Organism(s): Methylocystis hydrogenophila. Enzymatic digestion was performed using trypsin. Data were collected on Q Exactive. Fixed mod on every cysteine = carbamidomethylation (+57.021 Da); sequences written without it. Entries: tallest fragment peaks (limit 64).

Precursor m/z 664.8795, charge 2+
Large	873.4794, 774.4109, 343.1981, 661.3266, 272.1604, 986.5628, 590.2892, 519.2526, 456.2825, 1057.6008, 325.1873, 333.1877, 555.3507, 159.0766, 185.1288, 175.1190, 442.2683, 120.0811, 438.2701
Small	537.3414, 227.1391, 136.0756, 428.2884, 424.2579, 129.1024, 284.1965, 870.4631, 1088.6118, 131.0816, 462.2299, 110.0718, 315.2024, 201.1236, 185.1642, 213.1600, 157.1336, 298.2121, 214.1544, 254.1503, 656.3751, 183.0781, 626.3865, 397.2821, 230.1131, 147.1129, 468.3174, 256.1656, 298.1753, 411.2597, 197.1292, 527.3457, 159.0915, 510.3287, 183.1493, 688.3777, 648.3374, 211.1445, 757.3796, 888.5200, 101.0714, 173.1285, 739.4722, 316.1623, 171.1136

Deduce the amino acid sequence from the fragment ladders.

Since the precursor at m/z 664.8795 has charge 2+, its neutral mass is 1327.744 Da.

y series read C-terminus first; origin at water plus a proton (19.018):
y1 175.1190: +156.1012 = R
y3 333.1877: +158.0687 = a gap that could be A + S, or G + T
y4 462.2299: +129.0422 = E
y5 519.2526: +57.0227 = G
y6 590.2892: +71.0366 = A
y7 661.3266: +71.0374 = A
y8 774.4109: +113.0843 = L/I
y9 873.4794: +99.0685 = V
y10 986.5628: +113.0834 = L/I
y11 1057.6008: +71.0380 = A
Delta mass, final y ion to intact peptide (MH+): 271.15 = residues not identified by this step

b fragments, read from the N-terminus, starting with one proton (1.007):
b2 159.0766: +158.0693 = a gap that could be A + S, or G + T
b3 272.1604: +113.0838 = L/I
b4 343.1981: +71.0377 = A
b5 456.2825: +113.0844 = L/I
b6 555.3507: +99.0682 = V
b8 739.4722: +184.1215 = a gap that could be A + L/I

Putting the steps together: <gap 158.0693>LALVLAAGE<gap 158.0687>R. This is not a full sequence. Any L could be I.

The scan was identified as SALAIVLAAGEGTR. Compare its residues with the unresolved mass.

SA weighs 158.069, for the gap of 158.0693.
GT weighs 158.069, for the gap of 158.0687.
Whole peptide: calculated 1327.746 Da, measured 1327.744.

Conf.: 0.99
What each peak is: 175.1190: y1; 333.1877: y3; 462.2299: y4; 519.2526: y5; 590.2892: y6; 661.3266: y7; 774.4109: y8; 873.4794: y9; 986.5628: y10; 1057.6008: y11; 159.0766: b2; 272.1604: b3; 343.1981: b4; 456.2825: b5; 555.3507: b6; 739.4722: b8; 316.1623: y3-NH3; 757.3796: y8-NH3; 254.1503: b3-H2O; 325.1873: b4-H2O; 438.2701: b5-H2O; 537.3414: b6-H2O; 131.0816: a2; 315.2024: a4; 428.2884: a5; 157.1336: internal-AL-CO; 185.1288: internal-AL; 185.1642: internal-IV-CO; 213.1600: internal-IV; 256.1656: internal-ALA; 284.1965: internal-AIV; 298.2121: internal-LAI; 397.2821: internal-LAIV